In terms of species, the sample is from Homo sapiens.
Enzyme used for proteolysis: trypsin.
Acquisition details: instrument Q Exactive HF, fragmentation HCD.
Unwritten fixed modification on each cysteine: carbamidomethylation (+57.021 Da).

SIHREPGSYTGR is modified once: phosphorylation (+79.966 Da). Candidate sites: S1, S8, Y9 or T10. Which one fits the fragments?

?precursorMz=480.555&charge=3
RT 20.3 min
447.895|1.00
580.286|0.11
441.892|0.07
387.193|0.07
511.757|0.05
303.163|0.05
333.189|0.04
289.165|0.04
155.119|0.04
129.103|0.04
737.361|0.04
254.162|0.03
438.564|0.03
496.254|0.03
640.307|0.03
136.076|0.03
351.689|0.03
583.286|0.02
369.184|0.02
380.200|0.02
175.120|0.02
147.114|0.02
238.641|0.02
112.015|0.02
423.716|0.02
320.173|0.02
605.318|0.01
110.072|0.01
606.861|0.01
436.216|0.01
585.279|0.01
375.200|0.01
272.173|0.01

site: S1 | peptide: S[+79.9663]IHREPGSYTGR. For y9++ at 511.757, y10++ at 580.286 and y7 at 737.361, S1 gives a match and placement on S8 gives none. Fits S1, not Y9: y9++ at 511.757, y10++ at 580.286 and y7 at 737.361. For y3 at 333.189, y9++ at 511.757 and y10++ at 580.286, S1 gives a match and placement on T10 gives none.

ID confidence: confident, 99%
Peak annotations: {"110.072": "immonium H", "136.076": "immonium Y", "175.120": "y1", "238.641": "b4-H3PO4++", "303.163": "b5-H3PO4++", "320.173": "b3-H3PO4", "333.189": "y3", "351.689": "b6-H3PO4++", "369.184": "y7++", "380.200": "b7-H3PO4++", "387.193": "y10+++", "423.716": "b8-H3PO4++", "447.895": "precursor-H3PO4+++", "496.254": "y4", "511.757": "y9++", "580.286": "y10++", "583.286": "y5", "605.318": "b5-H3PO4", "640.307": "y6", "737.361": "y7"}